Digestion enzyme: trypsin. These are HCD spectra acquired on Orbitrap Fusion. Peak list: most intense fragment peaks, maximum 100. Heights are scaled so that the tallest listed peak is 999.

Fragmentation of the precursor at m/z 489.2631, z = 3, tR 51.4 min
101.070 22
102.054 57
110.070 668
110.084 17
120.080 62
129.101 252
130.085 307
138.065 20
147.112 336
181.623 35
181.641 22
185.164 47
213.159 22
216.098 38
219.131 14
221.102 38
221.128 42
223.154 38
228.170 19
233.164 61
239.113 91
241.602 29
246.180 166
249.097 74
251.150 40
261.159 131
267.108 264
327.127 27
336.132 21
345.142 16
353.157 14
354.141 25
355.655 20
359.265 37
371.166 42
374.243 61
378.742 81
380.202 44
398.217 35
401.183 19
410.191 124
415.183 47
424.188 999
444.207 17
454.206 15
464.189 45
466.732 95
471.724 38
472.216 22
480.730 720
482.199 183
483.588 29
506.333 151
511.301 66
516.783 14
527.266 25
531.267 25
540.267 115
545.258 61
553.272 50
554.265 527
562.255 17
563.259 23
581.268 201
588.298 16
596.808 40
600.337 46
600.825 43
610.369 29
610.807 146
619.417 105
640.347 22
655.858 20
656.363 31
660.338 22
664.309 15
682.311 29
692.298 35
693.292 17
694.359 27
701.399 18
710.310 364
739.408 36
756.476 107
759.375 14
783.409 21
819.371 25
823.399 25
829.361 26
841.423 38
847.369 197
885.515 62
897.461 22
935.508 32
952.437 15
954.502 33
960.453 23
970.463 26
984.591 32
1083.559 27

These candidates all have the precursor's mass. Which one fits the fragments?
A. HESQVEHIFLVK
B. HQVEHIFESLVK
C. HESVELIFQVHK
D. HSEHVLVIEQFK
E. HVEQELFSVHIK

HESQVEHIFLVK, candidate A. Looking at matched b and y ions, we get 24 for A, 7 for B, 7 for C, 3 for D and 3 for E.

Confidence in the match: very strong, 99%
Fragment matches: 101.070 [imm(Q)], 102.054 [imm(E)], 110.070 [imm(H)], 120.080 [imm(F)], 129.101 [y1-H2O], 130.085 [y1-NH3], 147.112 [y1], 185.164 [internal LV-CO], 213.159 [internal LV], 216.098 [internal SQ], 223.154 [internal HI-CO], 228.170 [y2-H2O], 233.164 [internal IF-CO], 239.113 [a2], 241.602 [b4++], 246.180 [y2], 249.097 [b2-H2O], 251.150 [internal HI], 261.159 [internal IF], 267.108 [b2], 327.127 [internal ESQ-H2O], 336.132 [b3-H2O], 345.142 [internal ESQ], 354.141 [b3], 355.655 [b6++], 359.265 [y3], 374.243 [internal IFL], 378.742 [y6++], 398.217 [internal HIF], 415.183 [b7-H2O++], 424.188 [b7++], 444.207 [internal ESQV], 454.206 [a4], 464.189 [b4-H2O], 471.724 [b8-H2O++], 472.216 [b8-NH3++], 480.730 [b8++], 482.199 [b4], 483.588 [precursor-NH3+++], 506.333 [y4], 511.301 [internal HIFL], 545.258 [b9-H2O++], 553.272 [a5], 554.265 [b9++], 563.259 [b5-H2O], 581.268 [b5], 600.337 [y10++], 610.807 [b10++], 619.417 [y5], 655.858 [y11-H2O++], 656.363 [y11-H2O++ iso1], 660.338 [b11++], 682.311 [a6], 692.298 [b6-H2O], 710.310 [b6], 756.476 [y6], 819.371 [a7], 829.361 [b7-H2O], 847.369 [b7], 885.515 [y7], 960.453 [b8], 984.591 [y8]